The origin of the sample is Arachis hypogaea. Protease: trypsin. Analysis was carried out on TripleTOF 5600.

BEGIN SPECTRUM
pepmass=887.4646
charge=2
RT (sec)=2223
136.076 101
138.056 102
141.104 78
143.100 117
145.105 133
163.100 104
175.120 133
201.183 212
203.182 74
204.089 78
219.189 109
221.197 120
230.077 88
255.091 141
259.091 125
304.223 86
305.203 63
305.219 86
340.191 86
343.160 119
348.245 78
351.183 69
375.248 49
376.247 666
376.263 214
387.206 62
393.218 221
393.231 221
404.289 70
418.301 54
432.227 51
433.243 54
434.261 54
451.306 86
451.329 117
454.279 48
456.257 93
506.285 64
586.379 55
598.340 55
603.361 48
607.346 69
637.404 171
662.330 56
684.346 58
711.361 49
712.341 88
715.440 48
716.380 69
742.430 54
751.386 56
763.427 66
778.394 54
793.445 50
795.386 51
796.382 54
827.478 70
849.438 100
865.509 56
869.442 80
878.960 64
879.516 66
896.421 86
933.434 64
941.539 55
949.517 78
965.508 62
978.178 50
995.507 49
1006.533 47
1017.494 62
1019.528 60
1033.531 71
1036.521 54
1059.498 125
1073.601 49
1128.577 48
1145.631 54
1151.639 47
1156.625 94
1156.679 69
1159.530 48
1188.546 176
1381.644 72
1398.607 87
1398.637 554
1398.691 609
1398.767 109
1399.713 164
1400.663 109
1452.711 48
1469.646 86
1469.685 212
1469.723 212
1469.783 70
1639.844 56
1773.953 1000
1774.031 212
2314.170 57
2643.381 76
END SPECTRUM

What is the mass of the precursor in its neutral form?
1772.915 Da. Working: subtract the proton mass 1.00728 from the m/z, then multiply by 2.

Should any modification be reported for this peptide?
Yes. Modification(s): an iTRAQ 8-plex tag on the N-terminus.

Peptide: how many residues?
Its length is 13 residues.

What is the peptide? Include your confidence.
(+304.21)-APLEYTGMVDAFR
How sure: 0.99

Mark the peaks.
136.08 immonium Y | 175.12 y(1) | 340.19 PLE internal | 376.25 b(1) | 393.23 y(3) | 586.38 b(3) | 715.44 b(4) | 795.39 y(7) | 878.96 parent-NH3++ | 896.42 y(8) | 1059.50 y(9) | 1188.55 y(10) | 1381.64 y(12)-NH3 | 1398.69 y(12) | 1452.71 b(11)

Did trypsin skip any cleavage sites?
It has none.

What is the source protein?
Mitochondrial adenine nucleotide transporter (Ahy_B06g081417, A0A444YKZ2), residues 320 to 332 (shared; other genes: 2).

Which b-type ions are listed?
b1, b3, b4 and b11.

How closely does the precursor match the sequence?
The calculated m/z is 887.4610, so the error is +4.1 ppm.